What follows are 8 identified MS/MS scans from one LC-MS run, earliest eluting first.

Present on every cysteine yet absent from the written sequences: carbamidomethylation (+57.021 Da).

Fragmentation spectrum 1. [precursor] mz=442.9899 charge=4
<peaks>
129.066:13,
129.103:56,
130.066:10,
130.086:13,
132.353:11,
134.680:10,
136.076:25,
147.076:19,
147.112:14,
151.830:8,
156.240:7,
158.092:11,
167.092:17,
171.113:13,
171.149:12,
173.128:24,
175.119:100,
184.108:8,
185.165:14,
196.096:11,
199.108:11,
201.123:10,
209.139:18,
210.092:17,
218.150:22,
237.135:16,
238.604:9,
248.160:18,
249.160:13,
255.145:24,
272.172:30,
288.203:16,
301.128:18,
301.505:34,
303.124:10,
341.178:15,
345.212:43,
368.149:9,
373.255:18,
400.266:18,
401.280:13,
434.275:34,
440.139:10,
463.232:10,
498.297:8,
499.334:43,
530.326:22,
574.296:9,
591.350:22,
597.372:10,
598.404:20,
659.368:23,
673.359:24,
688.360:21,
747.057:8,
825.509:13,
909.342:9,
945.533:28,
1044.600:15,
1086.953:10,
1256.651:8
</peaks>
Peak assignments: y1 (175.12), y2 (288.20), y3 (401.28), y4 (530.33), y5 (659.37), y8 (945.53), y9 (1044.60), b8^2+ (463.23), y1-17 (158.09), a2 (147.08), immonium Y (136.08)
Sequence: SSIYHHVTGKEELLR 0.99
PTMs: none
Theoretical neutral mass: 1767.9268 Da
Share of listed intensity explained: 25%
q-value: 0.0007
From protein: TetR/AcrR family transcriptional regulator (OGH68_18870, A0ABY6IC71)
Protein positions: 44-58
Protein's organism: Streptomyces peucetius

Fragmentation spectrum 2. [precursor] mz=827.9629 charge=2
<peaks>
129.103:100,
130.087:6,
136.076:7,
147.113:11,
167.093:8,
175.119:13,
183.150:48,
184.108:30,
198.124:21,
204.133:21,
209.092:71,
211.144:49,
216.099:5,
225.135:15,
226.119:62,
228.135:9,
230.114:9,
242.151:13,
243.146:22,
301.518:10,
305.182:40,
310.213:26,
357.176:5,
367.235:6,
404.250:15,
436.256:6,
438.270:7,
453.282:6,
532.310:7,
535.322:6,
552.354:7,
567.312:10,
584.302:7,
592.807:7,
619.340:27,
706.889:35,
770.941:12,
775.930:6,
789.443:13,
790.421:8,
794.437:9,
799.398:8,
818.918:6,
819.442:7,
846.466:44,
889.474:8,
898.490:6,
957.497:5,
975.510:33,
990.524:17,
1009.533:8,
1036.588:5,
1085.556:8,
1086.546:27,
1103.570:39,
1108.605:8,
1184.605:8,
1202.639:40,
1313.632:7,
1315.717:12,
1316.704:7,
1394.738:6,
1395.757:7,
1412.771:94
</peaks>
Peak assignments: y1 (147.11), y2 (204.13), y3 (305.18), y4 (404.25), y5 (532.31), y6 (619.34), y8 (789.44), y9 (846.47), y10 (975.51), y11 (1103.57), y12 (1202.64), y13 (1315.72), y14 (1412.77), y14^2+ (706.89), y15^2+ (770.94), b2 (243.15), b4 (453.28), b5 (552.35), b10 (1036.59), y1-18 (129.10), y1-17 (130.09), y10-18 (957.50), y11-18 (1085.56), y11-17 (1086.55), y14-17 (1395.76), b2-18 (225.14), b2-17 (226.12), b4-17 (436.26), b5-17 (535.32), parent-17^2+ (819.44), internal PI-28 (183.15), internal PI (211.14), internal SQ (216.10), internal VQ (228.14), internal PIV (310.21), internal VQE (357.18), internal PIVQ (438.27), internal PIVQE (567.31)
Sequence: NKPIVQEGGISQVTGK 0.99
PTMs: none
Theoretical neutral mass: 1653.9050 Da
Share of listed intensity explained: 74%
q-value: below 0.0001

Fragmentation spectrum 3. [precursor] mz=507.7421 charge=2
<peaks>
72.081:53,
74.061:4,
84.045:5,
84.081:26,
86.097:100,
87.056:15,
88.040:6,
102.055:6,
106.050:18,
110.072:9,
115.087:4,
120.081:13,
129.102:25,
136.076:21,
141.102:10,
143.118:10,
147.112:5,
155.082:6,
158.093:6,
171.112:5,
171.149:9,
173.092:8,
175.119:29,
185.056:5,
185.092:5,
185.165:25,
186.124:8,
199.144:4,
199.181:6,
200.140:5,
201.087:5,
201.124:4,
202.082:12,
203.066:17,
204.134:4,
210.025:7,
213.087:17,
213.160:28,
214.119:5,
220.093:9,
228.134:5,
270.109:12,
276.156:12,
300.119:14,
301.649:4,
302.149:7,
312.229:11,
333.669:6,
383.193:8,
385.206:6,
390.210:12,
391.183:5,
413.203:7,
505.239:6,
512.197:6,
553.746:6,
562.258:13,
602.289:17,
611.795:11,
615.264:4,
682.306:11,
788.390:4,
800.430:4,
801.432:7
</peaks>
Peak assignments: y1 (106.05), y2 (220.09), b2 (171.11), b4 (383.19), b7 (682.31), y1-18 (88.04), y2-18 (202.08), y2-17 (203.07), y6-17 (615.26), a2 (143.12), internal GPD (270.11), internal DPS (300.12), internal PSDI (413.20), internal PDPSD (512.20), immonium L/I (86.10), immonium N (87.06)
Sequence: LGPDPSDINS 0.99
PTMs: none
Theoretical neutral mass: 1013.4666 Da
Share of listed intensity explained: 33%
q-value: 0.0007
Likely co-fragmented peptide: LVVVPDGASR, 2+, precursor 506.79. Ions: y1 (175.12), b2 (213.16), b3 (312.23), y4 (390.21), y5 (505.24), y6 (602.29), y8 (800.43)

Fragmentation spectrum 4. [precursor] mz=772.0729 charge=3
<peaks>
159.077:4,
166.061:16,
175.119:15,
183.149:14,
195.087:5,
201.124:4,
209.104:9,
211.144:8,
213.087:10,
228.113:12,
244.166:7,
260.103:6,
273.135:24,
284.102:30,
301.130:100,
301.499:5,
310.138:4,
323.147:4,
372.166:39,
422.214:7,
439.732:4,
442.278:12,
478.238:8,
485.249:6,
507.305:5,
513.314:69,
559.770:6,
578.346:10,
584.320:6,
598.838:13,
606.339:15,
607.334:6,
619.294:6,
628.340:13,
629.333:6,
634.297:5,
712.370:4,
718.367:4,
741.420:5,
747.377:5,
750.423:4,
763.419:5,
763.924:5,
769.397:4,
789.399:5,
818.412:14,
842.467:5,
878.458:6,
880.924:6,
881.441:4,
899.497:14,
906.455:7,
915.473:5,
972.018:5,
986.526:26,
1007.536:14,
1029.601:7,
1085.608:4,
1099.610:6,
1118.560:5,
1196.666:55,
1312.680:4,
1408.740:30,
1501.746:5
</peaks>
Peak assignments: y1 (175.12), y4 (442.28), y5 (513.31), y6 (628.34), y7 (741.42), y8 (842.47), y9 (899.50), y10 (986.53), y11 (1099.61), y12 (1196.67), y12^2+ (598.84), y14 (1408.74), y18^2+ (915.47), y19^2+ (972.02), y20^2+ (1007.54), b2 (301.13), b3 (372.17), b4 (485.25), b5 (584.32), b6 (712.37), b7 (769.40), b8 (906.46), b10^2+ (559.77), a2 (273.14), a8 (878.46), internal GT (159.08), internal PL-28 (183.15), internal GH (195.09), internal LS (201.12), internal HA (209.10), internal PL (211.14), internal PD (213.09), internal PDP (310.14), internal QGH (323.15), internal VQGH (422.21)
Sequence: YHALVQGHPDPLSGTIDAPIGR 0.99
PTMs: none
Theoretical neutral mass: 2313.1866 Da
Share of listed intensity explained: 72%
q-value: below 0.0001

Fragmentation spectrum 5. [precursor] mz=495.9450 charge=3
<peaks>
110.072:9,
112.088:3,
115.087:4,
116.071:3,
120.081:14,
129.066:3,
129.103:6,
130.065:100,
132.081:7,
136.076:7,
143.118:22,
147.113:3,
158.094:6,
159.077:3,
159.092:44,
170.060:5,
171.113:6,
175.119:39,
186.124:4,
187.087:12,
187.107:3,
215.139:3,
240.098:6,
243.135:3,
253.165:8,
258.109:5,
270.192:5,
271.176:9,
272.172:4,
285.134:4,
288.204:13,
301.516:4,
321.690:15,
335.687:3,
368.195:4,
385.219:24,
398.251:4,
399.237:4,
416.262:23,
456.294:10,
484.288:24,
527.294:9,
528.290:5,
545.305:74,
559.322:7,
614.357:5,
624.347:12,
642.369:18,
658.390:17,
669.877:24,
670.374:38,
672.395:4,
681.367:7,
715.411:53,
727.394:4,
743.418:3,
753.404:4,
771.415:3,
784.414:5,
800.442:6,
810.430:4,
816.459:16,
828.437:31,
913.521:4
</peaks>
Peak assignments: y1 (175.12), y2 (288.20), y3 (416.26), y4 (545.31), y5 (658.39), y6 (715.41), y7 (816.46), b2 (270.19), b3 (385.22), b4 (484.29), b5 (670.37), b5^2+ (335.69), b6 (771.42), b7 (828.44), y1-17 (158.09), y2-17 (271.18), y3-18 (398.25), y3-17 (399.24), y4-18 (527.29), b2-17 (253.17), b3-17 (368.20), b6-18 (753.40), b7-18 (810.43), a4 (456.29), a5 (642.37), a7 (800.44), parent^2+ (743.42), internal GI-28 (143.12), internal TG (159.08), internal GI (171.11), internal IE-28 (215.14), internal EQ-18 (240.10), internal IE (243.14), internal EQ (258.11), immonium R-17 (112.09), immonium W (159.09)
Sequence: LRDVWTGIEQLR 0.99
PTMs: none
Theoretical neutral mass: 1484.8100 Da
Share of listed intensity explained: 66%
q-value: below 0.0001
From protein: SpoIIE family protein phosphatase (OGH68_23625, A0ABY6IDY9)
Protein positions: 448-459
Protein's organism: Streptomyces peucetius

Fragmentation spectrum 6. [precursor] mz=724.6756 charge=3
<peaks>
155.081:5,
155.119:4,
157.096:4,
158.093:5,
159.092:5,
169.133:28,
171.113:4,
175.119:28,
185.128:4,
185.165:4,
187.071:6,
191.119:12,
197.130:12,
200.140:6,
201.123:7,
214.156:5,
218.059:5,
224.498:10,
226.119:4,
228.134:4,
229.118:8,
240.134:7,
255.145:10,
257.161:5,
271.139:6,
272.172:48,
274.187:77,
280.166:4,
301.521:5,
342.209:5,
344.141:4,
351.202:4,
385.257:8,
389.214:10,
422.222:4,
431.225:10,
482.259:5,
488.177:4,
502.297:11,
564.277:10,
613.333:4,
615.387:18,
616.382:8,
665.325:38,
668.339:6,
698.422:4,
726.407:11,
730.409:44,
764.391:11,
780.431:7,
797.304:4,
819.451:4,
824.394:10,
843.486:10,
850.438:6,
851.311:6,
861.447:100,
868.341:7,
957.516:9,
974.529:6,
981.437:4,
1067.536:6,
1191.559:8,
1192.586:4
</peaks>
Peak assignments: y1 (175.12), y2 (272.17), y4 (564.28), y5 (665.33), y6 (764.39), y7 (861.45), y7^2+ (431.23), y8 (974.53), b7 (797.30), b8 (868.34), b9 (981.44), y1-17 (158.09), y2-17 (255.15), y7-18^2+ (422.22), b5-17 (488.18), b8-17 (851.31), a2 (191.12), internal PV-28 (169.13), internal LG (171.11), internal AL (185.13), internal PV (197.13), internal VT (201.12), internal GC (218.06)
Sequence: AFNDGYEALGCLPVTYEPR 0.99
PTMs: only the fixed ones
Theoretical neutral mass: 2170.9994 Da
Share of listed intensity explained: 50%
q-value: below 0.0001

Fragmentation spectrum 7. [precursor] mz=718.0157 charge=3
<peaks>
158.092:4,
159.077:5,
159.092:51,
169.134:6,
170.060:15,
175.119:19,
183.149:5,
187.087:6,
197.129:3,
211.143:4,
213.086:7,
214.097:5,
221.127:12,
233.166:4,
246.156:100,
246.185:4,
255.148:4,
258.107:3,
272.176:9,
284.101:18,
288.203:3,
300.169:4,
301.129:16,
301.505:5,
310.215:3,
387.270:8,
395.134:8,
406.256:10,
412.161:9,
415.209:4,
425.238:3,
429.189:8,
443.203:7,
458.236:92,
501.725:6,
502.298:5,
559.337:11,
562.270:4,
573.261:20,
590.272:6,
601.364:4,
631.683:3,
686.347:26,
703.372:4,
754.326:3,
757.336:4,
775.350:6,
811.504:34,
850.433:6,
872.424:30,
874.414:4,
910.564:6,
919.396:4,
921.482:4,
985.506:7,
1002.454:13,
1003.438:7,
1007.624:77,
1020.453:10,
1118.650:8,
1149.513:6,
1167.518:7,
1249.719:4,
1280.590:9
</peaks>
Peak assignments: y1 (175.12), y2 (246.16), y4 (458.24), y5 (573.26), y6 (686.35), y7 (872.42), y8 (985.51), b4 (443.20), b5 (590.27), b7 (775.35), b9 (919.40), b10 (1020.45), b11 (1167.52), b12 (1280.59), y1-17 (158.09), b7-18 (757.34), b10-18 (1002.45), b10-17 (1003.44), b10-18^2+ (501.73), b11-18 (1149.51), a2 (221.13), a4 (415.21), internal GT (159.08), internal DP (213.09), internal LW-28 (272.18), internal LW (300.17), immonium W (159.09)
Sequence: TFGHFGQSGTFLWIDPDAR 0.99
PTMs: none
Theoretical neutral mass: 2151.0174 Da
Share of listed intensity explained: 59%
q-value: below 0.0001
From protein: Beta-lactamase family protein (OGH68_10790, A0ABY6I4M3)
Protein positions: 221-239
Protein's organism: Streptomyces peucetius
Likely co-fragmented peptide: WNQPVPLVDVLR, 2+, precursor 718.41. Ions: y2 (288.20), b2 (301.13), y3 (387.27), b3 (429.19), y4 (502.30), y5 (601.36), y7 (811.50), y8 (910.56), y9 (1007.62), y11 (1249.72)

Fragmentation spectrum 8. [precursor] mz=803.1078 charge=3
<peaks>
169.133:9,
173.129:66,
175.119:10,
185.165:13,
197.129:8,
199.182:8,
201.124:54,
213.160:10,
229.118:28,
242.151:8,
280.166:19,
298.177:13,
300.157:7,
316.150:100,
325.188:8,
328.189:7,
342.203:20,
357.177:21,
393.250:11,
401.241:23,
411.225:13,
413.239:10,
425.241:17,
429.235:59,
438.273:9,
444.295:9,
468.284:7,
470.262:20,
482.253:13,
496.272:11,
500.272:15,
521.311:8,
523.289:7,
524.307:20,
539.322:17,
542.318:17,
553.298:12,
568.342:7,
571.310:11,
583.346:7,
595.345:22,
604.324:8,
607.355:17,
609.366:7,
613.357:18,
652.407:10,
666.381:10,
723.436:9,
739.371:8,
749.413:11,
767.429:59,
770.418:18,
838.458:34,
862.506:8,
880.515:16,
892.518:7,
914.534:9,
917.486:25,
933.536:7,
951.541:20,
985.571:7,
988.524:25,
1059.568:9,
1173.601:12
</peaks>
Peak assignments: y1 (175.12), y4 (444.30), y5 (607.36), y6 (770.42), y7 (917.49), y8 (988.52), y9 (1059.57), y10 (1173.60), b2 (213.16), b5 (438.27), a2 (185.17)
Sequence: VLPAGPTVTDVIANAAFYYGLVR 0.90
PTMs: none
Theoretical neutral mass: 2406.2947 Da
Share of listed intensity explained: 14%
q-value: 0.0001
From protein: Glutamate-cysteine ligase family protein (OGH68_05535, A0ABY6I2I7)
Protein positions: 337-359
Protein's organism: Streptomyces peucetius

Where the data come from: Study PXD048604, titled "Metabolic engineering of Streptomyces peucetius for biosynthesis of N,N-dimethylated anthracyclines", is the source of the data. Organism: Streptomyces peucetius subsp. caesius. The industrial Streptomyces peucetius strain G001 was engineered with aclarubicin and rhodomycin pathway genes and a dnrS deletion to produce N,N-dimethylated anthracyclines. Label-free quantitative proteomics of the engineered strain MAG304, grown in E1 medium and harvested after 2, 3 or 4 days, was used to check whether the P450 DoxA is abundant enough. Proteolysis: trypsin. MS instrument: Q Exactive HF | fragmentation: HCD.